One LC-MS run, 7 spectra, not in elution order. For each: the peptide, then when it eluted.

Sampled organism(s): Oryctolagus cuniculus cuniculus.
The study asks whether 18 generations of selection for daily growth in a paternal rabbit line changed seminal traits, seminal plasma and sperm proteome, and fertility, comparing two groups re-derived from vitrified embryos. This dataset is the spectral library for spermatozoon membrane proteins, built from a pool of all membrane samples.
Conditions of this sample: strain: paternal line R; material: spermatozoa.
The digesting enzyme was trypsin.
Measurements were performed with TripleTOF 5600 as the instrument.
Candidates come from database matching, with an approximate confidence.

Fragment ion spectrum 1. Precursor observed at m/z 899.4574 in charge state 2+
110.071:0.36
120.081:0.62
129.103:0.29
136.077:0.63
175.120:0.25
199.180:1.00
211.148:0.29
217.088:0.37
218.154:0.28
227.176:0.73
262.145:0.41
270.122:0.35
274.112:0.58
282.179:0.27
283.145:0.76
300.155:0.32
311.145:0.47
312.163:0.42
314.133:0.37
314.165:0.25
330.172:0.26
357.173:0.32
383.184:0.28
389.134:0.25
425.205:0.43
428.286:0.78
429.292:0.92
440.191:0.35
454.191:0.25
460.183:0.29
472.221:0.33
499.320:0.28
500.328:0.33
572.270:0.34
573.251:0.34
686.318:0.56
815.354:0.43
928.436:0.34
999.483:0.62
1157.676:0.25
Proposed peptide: LLADTGDLALENFYDK, probability 90%
What each peak is:
262.15	y2
425.21	y3
572.27	y4
686.32	y5
815.35	y6
928.44	y7
999.48	y8
227.18	b2
129.10	y1-18
199.18	a2
300.16	int LAD
389.13	int DTGD
120.08	immonium F
136.08	immonium Y
Eluted at 44.1 min

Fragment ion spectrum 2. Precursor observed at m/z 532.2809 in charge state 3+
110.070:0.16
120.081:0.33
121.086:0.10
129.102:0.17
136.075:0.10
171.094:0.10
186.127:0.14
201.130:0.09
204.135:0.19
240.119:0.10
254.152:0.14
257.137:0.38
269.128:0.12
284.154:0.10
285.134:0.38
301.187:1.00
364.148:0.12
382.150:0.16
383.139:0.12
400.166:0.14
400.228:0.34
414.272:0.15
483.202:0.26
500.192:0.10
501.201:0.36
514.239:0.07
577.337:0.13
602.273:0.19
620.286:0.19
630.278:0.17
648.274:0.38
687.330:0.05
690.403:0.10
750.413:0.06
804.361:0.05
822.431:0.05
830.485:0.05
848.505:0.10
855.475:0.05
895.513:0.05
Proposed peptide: HFDTFVGTLYLPGK, probability 99%
What each peak is:
204.14	y2
301.19	y3
414.27	y4
577.34	y5
285.13	b2
400.17	b3
501.20	b4
648.27	b5
804.36	b7
129.10	y1-18
830.49	y8-18
382.15	b3-18
483.20	b4-18
630.28	b5-18
257.14	a2
620.29	a5
364.15	int FDT
110.07	immonium H
120.08	immonium F
136.08	immonium Y
Eluted at 41.2 min

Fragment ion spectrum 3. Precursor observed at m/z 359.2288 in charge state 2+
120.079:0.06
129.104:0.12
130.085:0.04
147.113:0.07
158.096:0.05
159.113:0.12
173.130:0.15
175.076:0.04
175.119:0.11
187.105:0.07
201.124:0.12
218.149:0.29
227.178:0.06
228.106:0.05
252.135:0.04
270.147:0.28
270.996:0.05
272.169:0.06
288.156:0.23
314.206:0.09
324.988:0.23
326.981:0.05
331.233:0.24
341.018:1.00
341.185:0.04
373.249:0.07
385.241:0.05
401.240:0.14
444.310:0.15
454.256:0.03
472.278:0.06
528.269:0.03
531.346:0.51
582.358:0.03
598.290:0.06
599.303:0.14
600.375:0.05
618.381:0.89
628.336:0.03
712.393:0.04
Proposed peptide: VSSLLAK, probability 99%
What each peak is:
147.11	y1
218.15	y2
331.23	y3
444.31	y4
531.35	y5
618.38	y6
187.11	b2
130.09	y1-17
201.12	y2-17
314.21	y3-17
600.38	y6-18
159.11	a2
288.16	int SSL
385.24	int SLLA
401.24	int SSLL
Eluted at 17.2 min

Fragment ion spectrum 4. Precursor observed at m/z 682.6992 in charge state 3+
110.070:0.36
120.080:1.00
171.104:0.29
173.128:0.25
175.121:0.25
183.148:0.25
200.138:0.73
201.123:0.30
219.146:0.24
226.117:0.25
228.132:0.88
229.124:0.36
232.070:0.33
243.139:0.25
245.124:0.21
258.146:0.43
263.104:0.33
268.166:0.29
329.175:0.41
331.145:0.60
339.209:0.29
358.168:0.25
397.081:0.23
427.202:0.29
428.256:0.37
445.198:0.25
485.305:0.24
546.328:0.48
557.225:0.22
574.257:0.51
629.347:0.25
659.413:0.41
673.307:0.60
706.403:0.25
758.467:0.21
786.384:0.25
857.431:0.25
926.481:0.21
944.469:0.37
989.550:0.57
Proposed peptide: SDNKEVLASIC[Carbamidomethyl]AVITNIAK, probability 99%
What each peak is:
546.33	y5
659.41	y6
758.47	y7
989.55	y9
445.20	b4
574.26	b5
673.31	b6
786.38	b7
857.43	b8
944.47	b9
200.14	y2-18
201.12	y2-17
428.26	y4-17
427.20	b4-18
557.23	b5-17
331.15	int C[Carbamidomethyl]AV
Eluted at 55.8 min

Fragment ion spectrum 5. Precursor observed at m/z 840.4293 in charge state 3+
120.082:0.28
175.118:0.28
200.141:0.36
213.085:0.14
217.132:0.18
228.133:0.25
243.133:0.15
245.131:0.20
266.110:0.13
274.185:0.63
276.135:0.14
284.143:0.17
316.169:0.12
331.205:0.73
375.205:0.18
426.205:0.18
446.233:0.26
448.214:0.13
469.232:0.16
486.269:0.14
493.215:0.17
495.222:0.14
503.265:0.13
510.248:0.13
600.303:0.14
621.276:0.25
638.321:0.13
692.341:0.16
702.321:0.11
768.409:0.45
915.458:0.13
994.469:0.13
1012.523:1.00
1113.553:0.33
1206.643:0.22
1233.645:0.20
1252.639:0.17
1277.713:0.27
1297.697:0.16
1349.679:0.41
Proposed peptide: NLFQPFTM[Oxidation]QVAITPFPANPDVR, probability 99%
What each peak is:
175.12	y1
274.19	y2
486.27	y4
768.41	y7
915.46	y8
1012.52	y9
1113.55	y10
1297.70	y12
228.13	b2
375.21	b3
503.27	b4
600.30	b5
469.23	y4-17
200.14	a2
213.09	int PD
276.14	int FQ
495.22	int PANPD
120.08	immonium F
Eluted at 52.4 min

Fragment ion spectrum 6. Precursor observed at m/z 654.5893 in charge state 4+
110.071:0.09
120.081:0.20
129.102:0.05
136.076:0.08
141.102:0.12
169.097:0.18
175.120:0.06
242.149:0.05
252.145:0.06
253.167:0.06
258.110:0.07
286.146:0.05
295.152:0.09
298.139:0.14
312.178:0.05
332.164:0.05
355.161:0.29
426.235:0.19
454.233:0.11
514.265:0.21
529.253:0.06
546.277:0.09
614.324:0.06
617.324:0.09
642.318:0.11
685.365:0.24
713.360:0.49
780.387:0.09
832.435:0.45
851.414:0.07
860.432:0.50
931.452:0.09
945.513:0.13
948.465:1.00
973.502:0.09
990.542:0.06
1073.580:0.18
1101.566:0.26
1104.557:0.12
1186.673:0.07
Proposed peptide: LREDGAAFLQIPAEGVPAYASFHR, probability 99%
What each peak is:
175.12	y1
312.18	y2
546.28	y4
617.32	y5
780.39	y6
851.41	y7
948.47	y8
1104.56	y10
514.27	b4
286.15	b5^2+
642.32	b6
713.36	b7
860.43	b8
973.50	b9
1101.57	b10
295.15	y2-17
529.25	y4-17
931.45	y8-17
253.17	b2-17
614.32	a6
685.37	a7
832.44	a8
945.51	a9
1073.58	a10
141.10	int PA-28
169.10	int PA
242.15	int LQ
258.11	int AEG
298.14	int PAE
355.16	int PAEG
454.23	int PAEGV
110.07	immonium H
120.08	immonium F
136.08	immonium Y
Eluted at 42.0 min

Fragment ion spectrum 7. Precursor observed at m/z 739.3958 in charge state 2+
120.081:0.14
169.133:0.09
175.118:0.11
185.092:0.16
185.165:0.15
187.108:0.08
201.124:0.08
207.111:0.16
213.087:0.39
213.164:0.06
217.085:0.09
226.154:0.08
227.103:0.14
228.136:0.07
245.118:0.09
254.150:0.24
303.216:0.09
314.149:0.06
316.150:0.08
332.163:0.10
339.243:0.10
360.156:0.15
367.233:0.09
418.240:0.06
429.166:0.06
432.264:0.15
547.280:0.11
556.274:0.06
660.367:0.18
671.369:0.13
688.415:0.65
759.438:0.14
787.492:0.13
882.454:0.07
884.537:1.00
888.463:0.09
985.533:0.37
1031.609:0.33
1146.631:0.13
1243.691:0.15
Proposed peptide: SFPDFPVPGVLFR, probability 99%
What each peak is:
175.12	y1
688.42	y6
787.49	y7
884.54	y8
1031.61	y9
1146.63	y10
1243.69	y11
332.16	b3
418.24	y3-17
314.15	b3-18
207.11	a2
185.09	int PD-28
213.09	int PD
254.15	int VPG
360.16	int FPD
367.23	int PGVL
120.08	immonium F
Eluted at 54.9 min